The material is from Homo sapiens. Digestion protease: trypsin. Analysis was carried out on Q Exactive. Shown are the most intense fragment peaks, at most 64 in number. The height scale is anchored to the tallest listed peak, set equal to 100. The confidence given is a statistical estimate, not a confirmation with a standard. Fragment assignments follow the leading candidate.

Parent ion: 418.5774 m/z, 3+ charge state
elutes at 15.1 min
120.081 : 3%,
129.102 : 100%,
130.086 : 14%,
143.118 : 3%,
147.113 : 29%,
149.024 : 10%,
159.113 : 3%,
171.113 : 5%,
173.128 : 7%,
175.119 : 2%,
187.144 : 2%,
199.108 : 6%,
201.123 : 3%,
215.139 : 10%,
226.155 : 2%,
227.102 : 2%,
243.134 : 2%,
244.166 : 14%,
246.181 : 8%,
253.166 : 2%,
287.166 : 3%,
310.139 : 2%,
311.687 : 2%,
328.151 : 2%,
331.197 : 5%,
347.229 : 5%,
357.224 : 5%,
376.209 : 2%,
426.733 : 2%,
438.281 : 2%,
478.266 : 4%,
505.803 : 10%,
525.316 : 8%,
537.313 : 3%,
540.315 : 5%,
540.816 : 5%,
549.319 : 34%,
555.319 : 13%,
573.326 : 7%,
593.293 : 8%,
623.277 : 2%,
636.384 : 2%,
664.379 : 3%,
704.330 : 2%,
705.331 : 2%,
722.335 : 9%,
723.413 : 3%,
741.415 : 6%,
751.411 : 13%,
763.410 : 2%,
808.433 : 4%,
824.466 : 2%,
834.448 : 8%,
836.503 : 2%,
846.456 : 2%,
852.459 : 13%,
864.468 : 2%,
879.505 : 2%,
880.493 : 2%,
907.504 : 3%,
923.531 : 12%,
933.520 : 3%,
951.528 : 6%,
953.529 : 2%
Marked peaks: y1 (147.113) | y2 (246.181) | y3 (347.229) | y5 (573.326) | y5^2+ (287.166) | y7 (741.415) | y9^2+ (505.803) | y10^2+ (549.319) | b8 (907.504) | y1-NH3 (130.086) | y5-H2O (555.319) | y8-H2O (879.505) | y8-NH3 (880.493) | y10-H2O^2+ (540.315) | b6-NH3 (664.379) | a1 (129.102) | int. SI-CO (173.128) | int. PE-CO (199.108) | int. SI (201.123) | int. PE (227.102) | int. PET-H2O (310.139) | int. PET (328.151) | int. SIR (357.224) | int. IRPA (438.281) | y10-H2O^2+ isotope (540.816)
Putative IDs:
1. [+57.0215]-VSIRPAPETVK - strong
Elemental formula: C55H96N16O17
Calculated monoisotopic mass: 1252.7139 Da
Mass error: -2.8 ppm
Cleavages seen: 7 of 10
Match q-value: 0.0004
From protein: Complement C3 (C3, Q2UVX4)
Position in protein: 1364-1374
Neutral mass: 1252.710 Da
Residues whose order the peaks leave open: I3-R4, P5-A6, P7-E8